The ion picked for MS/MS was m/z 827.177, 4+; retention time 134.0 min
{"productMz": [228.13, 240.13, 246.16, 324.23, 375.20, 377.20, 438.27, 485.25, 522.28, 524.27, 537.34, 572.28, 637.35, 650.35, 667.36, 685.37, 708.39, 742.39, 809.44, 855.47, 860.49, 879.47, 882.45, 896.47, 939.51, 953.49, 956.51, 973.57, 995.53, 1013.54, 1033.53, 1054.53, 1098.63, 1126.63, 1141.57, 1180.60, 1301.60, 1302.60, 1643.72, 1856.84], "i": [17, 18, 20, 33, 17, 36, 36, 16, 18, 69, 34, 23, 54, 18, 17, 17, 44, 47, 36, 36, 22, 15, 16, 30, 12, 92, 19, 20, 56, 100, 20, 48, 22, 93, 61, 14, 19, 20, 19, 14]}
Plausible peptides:
* AIYHSLGLTGIPIINVNNNC(+57.02)STGSTALFMAR 99%
Elemental formula: C144H233N41O44S2; Monoisotopic mass: 3304.6697 Da; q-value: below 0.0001; Protein match: Sterol carrier protein 2 (scp2a, A0A8P4K8Q8); Location: 70-100; Species: Dicentrarchus labrax; Measured neutral mass: 3304.679 Da; Order taken from the database: A1-H4, P12-I14, N15-V16, A30-R31
Explained peaks:
ion	m/z
y_2	246.16
y_3	377.20
y_4	524.27
y_5	637.35
y_6	708.39
y_7	809.44
y_8	896.47
y_9	953.49
y_10	1054.53
y_11	1141.57
y_12	1301.60
y_15	1643.72
y_17	1856.84
b_4	485.25
b_5	572.28
b_6	685.37
b_7	742.39
b_8	855.47
b_9	956.51
b_10	1013.54
b_11	1126.63
b_6-H2O	667.36
b_10-H2O	995.53
a_11	1098.63
internal-IN	228.13
internal-IPI	324.23
internal-PIIN	438.27
internal-PIINV	537.34
y_12 13C	1302.60

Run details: The sample comes from Dicentrarchus labrax. Conditions of this sample: material: liver; time: 85 days of feeding. The proteins underwent trypsin digestion. Tandem mass spectra were obtained on Q Exactive.